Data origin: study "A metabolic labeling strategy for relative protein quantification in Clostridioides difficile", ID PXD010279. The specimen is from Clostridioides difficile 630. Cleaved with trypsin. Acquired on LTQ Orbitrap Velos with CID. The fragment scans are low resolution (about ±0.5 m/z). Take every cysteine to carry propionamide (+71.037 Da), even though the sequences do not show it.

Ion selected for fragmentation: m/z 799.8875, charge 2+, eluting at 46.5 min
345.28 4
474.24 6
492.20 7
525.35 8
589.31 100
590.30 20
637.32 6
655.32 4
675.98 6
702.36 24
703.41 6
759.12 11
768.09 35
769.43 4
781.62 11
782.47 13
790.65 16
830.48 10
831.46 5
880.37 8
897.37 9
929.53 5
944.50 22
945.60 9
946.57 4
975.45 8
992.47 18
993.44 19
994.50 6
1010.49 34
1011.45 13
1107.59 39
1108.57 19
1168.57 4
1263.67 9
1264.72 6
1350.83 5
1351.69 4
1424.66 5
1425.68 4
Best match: M[Oxidation]TSGVYNQLPM[Oxidation]GLR (0.98)
Modifications: oxidation on M1 and oxidation on M11; Calculated monoisotopic mass: 1597.7592 Da; Mass error: +0.7 ppm; Intensity explained: 79%; Backbone bonds with an ion: 9 of 13; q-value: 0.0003; Organism: Clostridioides difficile
Marked peaks:
345.28,y3
589.31,y5
590.30,y5 M+1
637.32,b6-H2O
655.32,b6
675.98,y12^2+
702.36,y6
703.41,y6 M+1
769.43,b7
790.65,parent-H2O^2+
830.48,y7
831.46,y7 M+1
880.37,b8-NH3
897.37,b8
944.50,y8
945.60,y8 M+1
992.47,b9-H2O
993.44,b9-NH3
994.50,b9-NH3 M+1
1010.49,b9
1011.45,b9 M+1
1107.59,y9
1108.57,y9 M+1
1263.67,y11
1264.72,y11 M+1
1350.83,y12
1351.69,y12 M+1
1424.66,b13
1425.68,b13 M+1